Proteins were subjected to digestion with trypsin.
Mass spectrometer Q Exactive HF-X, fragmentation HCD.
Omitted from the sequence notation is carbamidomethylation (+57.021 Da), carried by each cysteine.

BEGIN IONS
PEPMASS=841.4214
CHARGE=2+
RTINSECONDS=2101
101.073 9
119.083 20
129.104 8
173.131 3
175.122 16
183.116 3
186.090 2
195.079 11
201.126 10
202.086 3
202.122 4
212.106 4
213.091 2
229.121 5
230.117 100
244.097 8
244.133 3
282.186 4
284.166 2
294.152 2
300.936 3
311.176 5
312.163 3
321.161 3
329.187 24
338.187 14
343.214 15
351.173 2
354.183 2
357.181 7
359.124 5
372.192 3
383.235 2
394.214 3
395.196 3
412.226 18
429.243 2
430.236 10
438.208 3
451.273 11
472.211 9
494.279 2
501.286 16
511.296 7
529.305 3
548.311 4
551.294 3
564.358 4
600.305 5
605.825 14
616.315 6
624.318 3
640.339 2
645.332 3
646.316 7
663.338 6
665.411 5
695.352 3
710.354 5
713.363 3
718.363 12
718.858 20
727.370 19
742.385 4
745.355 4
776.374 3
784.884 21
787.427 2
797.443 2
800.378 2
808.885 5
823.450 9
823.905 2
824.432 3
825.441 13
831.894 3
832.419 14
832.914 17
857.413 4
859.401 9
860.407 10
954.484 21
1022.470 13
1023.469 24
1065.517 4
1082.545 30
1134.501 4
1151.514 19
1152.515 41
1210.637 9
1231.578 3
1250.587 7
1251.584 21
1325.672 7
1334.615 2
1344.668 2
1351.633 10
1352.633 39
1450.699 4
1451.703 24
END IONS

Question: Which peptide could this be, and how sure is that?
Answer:
1. IDQDKQECTIIYR (0.90)

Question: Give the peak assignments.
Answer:
  101.07 imm. Q
  175.12 y1
  201.13 a2
  229.12 b2
  321.16 y2-NH3
  329.19 a3
  338.19 y2
  357.18 b3
  359.12 internal DQD
  372.19 internal QDK
  451.27 y3
  472.21 b4
  564.36 y4
  600.31 b5
  605.83 y9++
  663.34 y10++
  665.41 y5
  710.35 b6-H2O
  718.36 y11-H2O++
  718.86 y11-NH3++
  727.37 y11++
  776.37 y12-NH3++
  784.88 y12++
  825.44 y6
  832.42 prec-H2O++
  832.91 prec-NH3++
  857.41 b7
  954.48 y7
  1065.52 y8-NH3
  1082.55 y8
  1210.64 y9
  1231.58 b10
  1325.67 y10
  1344.67 b11
Probably mixed in: TQVTVEYNEDGTPAR, 2+, precursor 840.41. Ions: b2 230.12, y3 343.21, b4 430.24, y5 501.29, b5 529.31, y6 616.32, y7 745.36, y8 859.40, y9 1022.47, y10 1151.51, y11 1250.59, y12 1351.63, y13 1450.70